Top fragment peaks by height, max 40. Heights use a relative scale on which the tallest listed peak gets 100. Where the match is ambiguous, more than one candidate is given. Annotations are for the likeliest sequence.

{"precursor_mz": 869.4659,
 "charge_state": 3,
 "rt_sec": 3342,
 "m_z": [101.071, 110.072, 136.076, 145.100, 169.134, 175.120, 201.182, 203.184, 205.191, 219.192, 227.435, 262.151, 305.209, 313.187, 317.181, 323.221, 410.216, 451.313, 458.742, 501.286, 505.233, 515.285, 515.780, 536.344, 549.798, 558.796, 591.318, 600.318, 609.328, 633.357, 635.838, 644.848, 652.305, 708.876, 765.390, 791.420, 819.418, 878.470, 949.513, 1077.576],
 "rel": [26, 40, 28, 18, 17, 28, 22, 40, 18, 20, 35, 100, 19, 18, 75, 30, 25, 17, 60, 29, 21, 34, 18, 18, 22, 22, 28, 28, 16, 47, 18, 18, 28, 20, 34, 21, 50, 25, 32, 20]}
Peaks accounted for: 262.151 = y_2; 317.181 = b_3++; 458.742 = b_6++; 819.418 = b_5; 633.357 = b_3; 515.285 = b_7++; 765.390 = y_7; 949.513 = y_9; 175.120 = y_1; 600.318 = b_9-H2O++; 652.305 = y_6; 101.071 = immonium Q; 878.470 = y_8; 410.216 = b_5++; 549.798 = b_8-H2O++; 558.796 = b_8++; 505.233 = y_5; 708.876 = b_11++; 1077.576 = y_10; 635.838 = b_10-H2O++; 644.848 = b_10++; 313.187 = internal-AQL; 609.328 = b_9++
Best match: [iTRAQ8plex]-RGN[Deamidated]GEPLSTAQLQALLFGADSR
Chance of being right: 98%
Not ruled out: -
Calculated mass: 2605.3767 Da
Mass error: -0.3 ppm
Share of listed intensity explained: 65%
Backbone bonds with an ion: 16 of 21
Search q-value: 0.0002
Residues the ladder does not order: R1-N3, G4-E5, G18-D20

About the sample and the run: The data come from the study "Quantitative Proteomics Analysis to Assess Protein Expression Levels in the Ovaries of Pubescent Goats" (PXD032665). Species of origin: Capra hircus. Sample details: strain: Anhui white goat; material: ovary; itraq mix: prepubertal and pubertal ovaries. Cleavage enzyme: trypsin. These spectra were measured on Q Exactive HF.